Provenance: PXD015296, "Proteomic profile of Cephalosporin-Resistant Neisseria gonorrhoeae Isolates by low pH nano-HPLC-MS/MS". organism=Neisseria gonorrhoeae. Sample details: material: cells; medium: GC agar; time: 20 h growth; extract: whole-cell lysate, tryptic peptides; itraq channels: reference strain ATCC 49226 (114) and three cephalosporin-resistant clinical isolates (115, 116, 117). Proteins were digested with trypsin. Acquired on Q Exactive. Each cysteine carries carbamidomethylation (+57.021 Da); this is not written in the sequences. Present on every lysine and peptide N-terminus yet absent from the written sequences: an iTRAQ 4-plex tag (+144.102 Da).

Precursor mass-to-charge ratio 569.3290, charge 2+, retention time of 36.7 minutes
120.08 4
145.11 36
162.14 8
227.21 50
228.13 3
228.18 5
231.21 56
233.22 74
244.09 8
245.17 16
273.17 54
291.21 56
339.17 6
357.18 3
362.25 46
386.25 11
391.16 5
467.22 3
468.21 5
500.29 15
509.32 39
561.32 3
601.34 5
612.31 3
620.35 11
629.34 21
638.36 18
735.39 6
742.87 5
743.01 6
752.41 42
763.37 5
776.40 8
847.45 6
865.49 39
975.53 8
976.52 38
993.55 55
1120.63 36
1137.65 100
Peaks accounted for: 291.21 is y1 +K, 362.25 is y2 +A, 509.32 is y3 +F, 638.36 is y4 +E, 752.41 is y5 +N, 865.49 is y6 +I, 273.17 is b1 +Q, 386.25 is b2 +I, 500.29 is b3 +N, 629.34 is b4 +E, 776.40 is b5 +F, 847.45 is b6 +A, 620.35 is y4-H2O, 735.39 is y5-NH3, 612.31 is b4-NH3, 245.17 is a1, 601.34 is a4, 1137.65 is parent, 228.13 is int(IN), 244.09 is int(NE), 339.17 is int(INE-H2O), 357.18 is int(INE), 391.16 is int(NEF), 120.08 is immonium F, 145.11 is whole tag
Leading candidate: QINEFAK (high)
Mass error: +0.1 ppm; Share of listed intensity explained: 61%; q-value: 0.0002; From protein: Succinate--CoA ligase [ADP-forming] subunit beta (sucC, Q5F878); Position in protein: 174-180; Measured neutral mass: 1136.643 Da; Order not fixed by the main ion series: none